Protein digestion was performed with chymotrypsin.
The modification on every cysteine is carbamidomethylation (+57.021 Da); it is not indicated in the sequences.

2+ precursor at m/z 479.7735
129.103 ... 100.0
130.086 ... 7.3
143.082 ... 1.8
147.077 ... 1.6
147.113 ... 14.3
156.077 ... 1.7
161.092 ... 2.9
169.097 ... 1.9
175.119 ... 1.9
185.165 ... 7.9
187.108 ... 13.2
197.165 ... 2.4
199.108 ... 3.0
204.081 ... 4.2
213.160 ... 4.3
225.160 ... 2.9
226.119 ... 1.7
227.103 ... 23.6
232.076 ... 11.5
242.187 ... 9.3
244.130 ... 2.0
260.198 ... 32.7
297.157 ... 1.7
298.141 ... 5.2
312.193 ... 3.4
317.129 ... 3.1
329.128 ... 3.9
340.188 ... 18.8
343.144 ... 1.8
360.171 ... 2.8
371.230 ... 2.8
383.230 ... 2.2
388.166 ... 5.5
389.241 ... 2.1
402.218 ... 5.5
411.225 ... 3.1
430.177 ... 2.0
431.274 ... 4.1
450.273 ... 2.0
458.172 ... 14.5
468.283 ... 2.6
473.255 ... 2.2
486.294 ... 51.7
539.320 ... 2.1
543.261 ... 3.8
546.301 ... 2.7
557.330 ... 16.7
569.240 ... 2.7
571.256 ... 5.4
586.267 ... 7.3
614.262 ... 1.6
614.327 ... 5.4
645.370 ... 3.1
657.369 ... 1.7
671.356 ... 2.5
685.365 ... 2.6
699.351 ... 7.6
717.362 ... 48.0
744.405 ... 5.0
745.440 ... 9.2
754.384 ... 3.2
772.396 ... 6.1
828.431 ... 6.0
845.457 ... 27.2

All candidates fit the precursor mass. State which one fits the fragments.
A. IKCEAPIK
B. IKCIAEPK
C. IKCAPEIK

Candidate C. Matching b and y ions: 8 for A, 6 for B and 11 for C.

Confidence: 0.99
Annotation:
- 147.113: y(1)
- 260.198: y(2)
- 389.241: y(3)
- 486.294: y(4)
- 557.330: y(5)
- 717.362: y(6)
- 845.457: y(7)
- 242.187: b(2)
- 402.218: b(3)
- 473.255: b(4)
- 699.351: b(6)
- 129.103: y(1)-18
- 130.086: y(1)-17
- 371.230: y(3)-18
- 468.283: y(4)-18
- 539.320: y(5)-18
- 828.431: y(7)-17
- 225.160: b(2)-17
- 671.356: a(6)
- 169.097: internal AP
- 199.108: internal PE-28
- 204.081: internal CA-28
- 227.103: internal PE
- 232.076: internal CA
- 298.141: internal APE
- 329.128: internal CAP
- 340.188: internal PEI
- 360.171: internal KCA
- 411.225: internal APEI
- 458.172: internal CAPE